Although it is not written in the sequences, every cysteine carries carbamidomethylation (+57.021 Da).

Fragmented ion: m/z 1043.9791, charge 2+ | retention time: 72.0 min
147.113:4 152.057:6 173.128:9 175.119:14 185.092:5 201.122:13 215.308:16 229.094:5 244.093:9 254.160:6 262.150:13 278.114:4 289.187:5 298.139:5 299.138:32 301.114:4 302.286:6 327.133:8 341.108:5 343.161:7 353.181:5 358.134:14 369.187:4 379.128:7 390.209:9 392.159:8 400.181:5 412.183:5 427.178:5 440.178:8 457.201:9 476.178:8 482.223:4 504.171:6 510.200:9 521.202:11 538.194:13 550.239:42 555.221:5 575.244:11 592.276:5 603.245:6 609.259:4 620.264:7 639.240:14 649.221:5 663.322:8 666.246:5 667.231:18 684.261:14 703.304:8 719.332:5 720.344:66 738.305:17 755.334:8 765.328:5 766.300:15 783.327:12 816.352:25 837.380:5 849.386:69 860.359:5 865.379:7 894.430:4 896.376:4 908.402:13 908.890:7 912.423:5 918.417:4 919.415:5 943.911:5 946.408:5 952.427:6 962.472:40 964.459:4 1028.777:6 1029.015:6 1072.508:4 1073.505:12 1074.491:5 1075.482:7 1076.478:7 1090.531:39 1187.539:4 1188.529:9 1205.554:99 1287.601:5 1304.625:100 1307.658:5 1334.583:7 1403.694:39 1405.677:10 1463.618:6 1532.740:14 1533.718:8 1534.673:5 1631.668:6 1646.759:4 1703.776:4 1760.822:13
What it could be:
1. YYGGNQ[Deamidated]VVDQIEGLCQSR - 0.98
Molecular formula: C88H135N25O32S
Precursor error: +0.5 ppm
Intensity explained: 64%
Backbone bonds with an ion: 14 of 17
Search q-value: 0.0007
Species: Ectocarpus siliculosus
Order not shown by the fragments: G3-N5
Labelled peaks:
m/z 175.119: y1
m/z 229.094: internal GGN
m/z 244.093: internal NQ[Deamidated]
m/z 262.150: y2
m/z 278.114: internal YGG
m/z 299.138: a2
m/z 301.114: internal GNQ[Deamidated]
m/z 327.133: b2
m/z 343.161: internal NQ[Deamidated]V
m/z 358.134: internal GGNQ[Deamidated]
m/z 390.209: y3
m/z 392.159: internal YGGN
m/z 400.181: internal GNQ[Deamidated]V
m/z 538.194: b5-NH3
m/z 550.239: y4
m/z 555.221: b5
m/z 663.322: y5
m/z 666.246: b6-H2O
m/z 667.231: b6-NH3
m/z 684.261: b6
m/z 720.344: y6
m/z 755.334: a7
m/z 766.300: b7-NH3
m/z 783.327: b7
m/z 849.386: y7
m/z 865.379: b8-NH3
m/z 962.472: y8
m/z 1073.505: y9-NH3
m/z 1090.531: y9
m/z 1187.539: y10-H2O
m/z 1188.529: y10-NH3
m/z 1205.554: y10
m/z 1287.601: y11-NH3
m/z 1304.625: y11
m/z 1403.694: y12
m/z 1532.740: y13
m/z 1760.822: y16

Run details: The sample was taken from Ectocarpus siliculosus. Conditions of this sample: strain: Ec32; material: histones from isolated nuclei; extract: acid-extracted histones, SDS-PAGE gel band, protease digest. Proteolysis: trypsin. Setup: Q Exactive HF-X, HCD.